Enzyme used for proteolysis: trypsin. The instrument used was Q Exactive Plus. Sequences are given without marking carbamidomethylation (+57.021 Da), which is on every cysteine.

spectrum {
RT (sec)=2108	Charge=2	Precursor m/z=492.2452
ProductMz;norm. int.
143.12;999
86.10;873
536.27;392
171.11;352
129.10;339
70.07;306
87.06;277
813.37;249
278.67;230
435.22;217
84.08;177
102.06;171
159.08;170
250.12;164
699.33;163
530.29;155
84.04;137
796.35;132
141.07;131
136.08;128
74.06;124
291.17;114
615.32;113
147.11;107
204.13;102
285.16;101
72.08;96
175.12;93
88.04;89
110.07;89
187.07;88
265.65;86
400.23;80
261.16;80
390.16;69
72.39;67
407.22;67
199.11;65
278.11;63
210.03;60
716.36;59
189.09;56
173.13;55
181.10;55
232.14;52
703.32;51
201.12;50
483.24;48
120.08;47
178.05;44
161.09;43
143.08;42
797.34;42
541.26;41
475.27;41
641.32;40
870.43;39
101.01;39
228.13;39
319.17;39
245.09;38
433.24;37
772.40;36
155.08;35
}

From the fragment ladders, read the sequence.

Neutral mass 982.476 Da (precursor m/z 492.2452, 2+).

y series | from C-terminus | start H2O + H+ (19.018):
y1 147.11: +128.09 = K
y2 204.13: +57.02 = G
y3 291.17: +87.04 = S
y5 435.22: +144.05 = a mass that would fit G + S
y6 536.27: +101.05 = T
y7 699.33: +163.06 = Y
y8 813.37: +114.04 = N
End of the y ladder to MH+: 170.11 = a mass that would fit A + V, or G + L/I

Series: b; read from: N-terminus; start: a proton (1.007):
b2 171.11: +170.10 = a mass that would fit A + V, or G + L/I
b3 285.16: +114.05 = N

That gives <gap 170.10>NYT<gap 144.05>SGK; these steps do not settle the rest.

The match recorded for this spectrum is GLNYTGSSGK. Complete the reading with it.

The gap of 170.10 is GL, calculated 170.106.
The gap of 144.05 is GS, calculated 144.053.
Whole peptide: calculated 982.472 Da, measured 982.476.

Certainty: firm, 99%
What each peak is:
mz,ion
147.11,y1+ +K
204.13,y2+ +G
291.17,y3+ +S
435.22,y5+ +GS
536.27,y6+ +T
699.33,y7+ +Y
813.37,y8+ +N
171.11,b2+ +GL
285.16,b3+ +N
129.10,y1-H2O+
796.35,y8-NH3+
143.12,a2+
483.24,prec-H2O++
141.07,internal TG-H2O
159.08,internal TG
228.13,internal LN
250.12,internal NY-CO
278.11,internal NY
74.06,imm(T)
84.08,imm(K-NH3)
86.10,imm(L/I)
87.06,imm(N)
136.08,imm(Y)